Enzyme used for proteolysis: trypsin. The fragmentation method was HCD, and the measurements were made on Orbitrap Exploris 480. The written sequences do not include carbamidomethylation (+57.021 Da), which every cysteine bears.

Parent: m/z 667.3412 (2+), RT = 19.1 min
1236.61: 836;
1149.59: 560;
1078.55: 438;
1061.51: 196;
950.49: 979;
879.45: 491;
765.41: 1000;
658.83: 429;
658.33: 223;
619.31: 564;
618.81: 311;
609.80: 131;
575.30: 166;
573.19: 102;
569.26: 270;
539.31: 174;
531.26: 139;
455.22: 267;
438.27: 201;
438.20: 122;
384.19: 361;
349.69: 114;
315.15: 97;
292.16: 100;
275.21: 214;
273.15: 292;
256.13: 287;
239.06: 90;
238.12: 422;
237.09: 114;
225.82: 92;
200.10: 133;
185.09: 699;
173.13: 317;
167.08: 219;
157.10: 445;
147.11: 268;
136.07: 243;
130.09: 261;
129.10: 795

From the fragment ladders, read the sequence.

Neutral mass 1332.668 Da (precursor m/z 667.3412, 2+).

Start at 19.018 (water plus a proton) and follow the y series from the C-terminus:
y1 147.11: +128.09 = K
y2 275.21: +128.10 = K
y3 438.27: +163.06 = Y
y4 539.31: +101.04 = T
y6 765.41: +226.10 = a gap that may be E + P (this step gives no order)
y7 879.45: +114.04 = N
y8 950.49: +71.04 = A
y9 1078.55: +128.06 = Q
y10 1149.59: +71.04 = A
y11 1236.61: +87.02 = S
Step from the final y ion to the whole peptide (MH+): 97.07 = P

b ions, from the N-terminus, starting at a proton (1.007):
b2 185.09: +184.08 = a gap that may be P + S (this step gives no order)
b3 256.13: +71.04 = A
b4 384.19: +128.06 = Q
b5 455.22: +71.03 = A
b6 569.26: +114.04 = N

Combined: PSAQAN<gap 226.10>TYKK. These steps give only the mass of each gap.

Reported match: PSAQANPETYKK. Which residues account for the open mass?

- PE: calculated 226.095, observed 226.10
The peptide's calculated mass is 1332.667 Da.

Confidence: very strong, 99%
Fragment assignments:
765.41: y6+
950.49: y8+
1236.61: y11+
129.10: y1-H2O+
185.09: b2+
619.31: internal PETYK
1149.59: y10+
879.45: y7+
157.10: a2+
1078.55: y9+
658.83: parent-NH3++
238.12: b3-H2O+
384.19: b4+
618.81: y11++
256.13: b3+
569.26: b6+
147.11: y1+
455.22: b5+
130.09: y1-NH3+
136.07: imm(Y)
658.33: parent-H2O++
167.08: b2-H2O+
275.21: y2+
438.27: y3+
1061.51: y9-NH3+
539.31: y4+
575.30: y10++
531.26: y9-NH3++
200.10: internal AQ
609.80: y11-H2O++
438.20: b5-NH3+
292.16: internal YK